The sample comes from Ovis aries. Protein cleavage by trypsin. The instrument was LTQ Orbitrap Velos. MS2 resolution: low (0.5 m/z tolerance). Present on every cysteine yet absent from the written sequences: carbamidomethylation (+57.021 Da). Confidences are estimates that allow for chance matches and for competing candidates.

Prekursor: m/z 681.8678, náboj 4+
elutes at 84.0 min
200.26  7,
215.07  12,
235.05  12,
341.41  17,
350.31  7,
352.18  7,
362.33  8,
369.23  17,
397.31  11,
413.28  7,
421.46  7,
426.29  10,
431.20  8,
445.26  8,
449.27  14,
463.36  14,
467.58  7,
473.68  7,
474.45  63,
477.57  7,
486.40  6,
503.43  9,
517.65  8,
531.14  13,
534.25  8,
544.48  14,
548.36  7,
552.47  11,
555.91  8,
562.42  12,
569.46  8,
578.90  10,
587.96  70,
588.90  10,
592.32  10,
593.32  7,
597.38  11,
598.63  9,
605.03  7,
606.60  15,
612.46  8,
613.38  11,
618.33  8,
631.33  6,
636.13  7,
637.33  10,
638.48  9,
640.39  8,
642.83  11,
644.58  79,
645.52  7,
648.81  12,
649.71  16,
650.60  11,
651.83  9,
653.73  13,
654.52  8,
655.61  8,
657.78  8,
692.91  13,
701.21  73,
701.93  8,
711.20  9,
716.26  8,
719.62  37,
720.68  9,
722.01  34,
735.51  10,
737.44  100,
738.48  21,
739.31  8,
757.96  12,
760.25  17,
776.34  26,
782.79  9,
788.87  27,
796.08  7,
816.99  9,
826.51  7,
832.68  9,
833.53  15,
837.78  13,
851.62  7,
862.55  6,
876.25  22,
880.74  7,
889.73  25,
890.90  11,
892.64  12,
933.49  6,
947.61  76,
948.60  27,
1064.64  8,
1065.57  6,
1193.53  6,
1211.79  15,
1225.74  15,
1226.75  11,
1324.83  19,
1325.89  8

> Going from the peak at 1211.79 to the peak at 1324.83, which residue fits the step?
Subtraction gives 113.04, which matches the residue mass of leucine or isoleucine (L/I) (113.08).

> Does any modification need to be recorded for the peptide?
No, none.

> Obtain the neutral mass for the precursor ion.
In daltons, 2723.442, from (m/z − 1.00728) × 4.

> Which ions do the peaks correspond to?
503.43 y4, 640.39 y5 +H, 737.44 y6 +P, 947.61 y8 +PI, 474.45 y8²⁺, 531.14 y9²⁺ +L, 587.96 y10²⁺ +N, 644.58 y11²⁺ +L, 701.21 y12²⁺ +L, 722.01 y19³⁺, 788.87 y21³⁺ +SL, 837.78 y22³⁺ +F, 876.25 y23³⁺ +D, 215.07 b2 +VD, 362.33 b3 +F, 449.27 b4 +S, 562.42 b5 +L, 1064.64 b10, 1211.79 b11 +F, 606.60 b11²⁺, 1324.83 b12 +I, 719.62 b13²⁺ +L, 776.34 b14²⁺ +L, 889.73 b16²⁺ +NL, 486.40 y4-NH3, 544.48 b5-H2O, 738.48 y6+i, 948.60 y8+i, 1065.57 b10+i, 1325.89 b12+i

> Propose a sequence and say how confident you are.
VDFSLSSGRDFILLNLPIPHEQAR - 99%

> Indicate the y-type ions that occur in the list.
y4, y5, y6, y8, y9, y10, y11, y12, y19, y21, y22 and y23.

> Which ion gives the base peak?
The peak at m/z 737.44 is assigned to y6, which represents the last 6 residues (PHEQAR), charge 1+.